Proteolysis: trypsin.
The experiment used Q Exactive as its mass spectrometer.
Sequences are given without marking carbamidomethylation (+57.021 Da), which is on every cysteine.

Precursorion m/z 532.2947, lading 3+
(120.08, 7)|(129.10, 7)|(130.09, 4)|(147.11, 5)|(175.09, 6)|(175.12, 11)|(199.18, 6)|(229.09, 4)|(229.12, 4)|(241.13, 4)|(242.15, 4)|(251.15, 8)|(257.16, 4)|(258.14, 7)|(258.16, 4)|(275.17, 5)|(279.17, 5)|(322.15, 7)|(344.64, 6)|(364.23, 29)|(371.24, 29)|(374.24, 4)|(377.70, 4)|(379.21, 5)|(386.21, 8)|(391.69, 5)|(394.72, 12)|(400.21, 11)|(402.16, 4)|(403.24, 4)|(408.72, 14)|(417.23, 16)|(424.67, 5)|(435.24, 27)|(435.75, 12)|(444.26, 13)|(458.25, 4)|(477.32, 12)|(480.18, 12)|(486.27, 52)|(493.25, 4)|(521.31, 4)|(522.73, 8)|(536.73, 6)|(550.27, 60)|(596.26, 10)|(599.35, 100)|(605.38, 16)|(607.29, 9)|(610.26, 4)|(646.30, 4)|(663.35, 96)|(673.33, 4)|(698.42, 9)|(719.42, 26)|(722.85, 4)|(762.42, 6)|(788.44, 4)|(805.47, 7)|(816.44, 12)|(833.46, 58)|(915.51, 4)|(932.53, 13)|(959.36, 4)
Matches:
1) LIHLQNNVLDIM(+15.99)R (prob. 99%)
Formula: C69H119N21O20S
Error: -2.4 ppm
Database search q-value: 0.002
Fragment annotation: 175.12 = y1+ | 199.18 = a2+ | 229.09 = int NN | 229.12 = int LD | 242.15 = int LQ | 251.15 = int IH | 258.16 = y2-CH4SO+ | 322.15 = y2+ | 364.23 = b3+ | 371.24 = y3-CH4SO+ | 379.21 = int HLQ | 408.72 = b7-NH3++ | 417.23 = b7++ | 435.24 = y3+ | 458.25 = b8-NH3++ | 477.32 = b4+ | 486.27 = y4-CH4SO+ | 493.25 = int HLQN | 550.27 = y4+ | 599.35 = y5-CH4SO+ | 605.38 = b5+ | 663.35 = y5+ | 698.42 = y6-CH4SO+ | 719.42 = b6+ | 762.42 = y6+ | 805.47 = a7+ | 816.44 = b7-NH3+ | 833.46 = b7+ | 915.51 = b8-NH3+ | 932.53 = b8+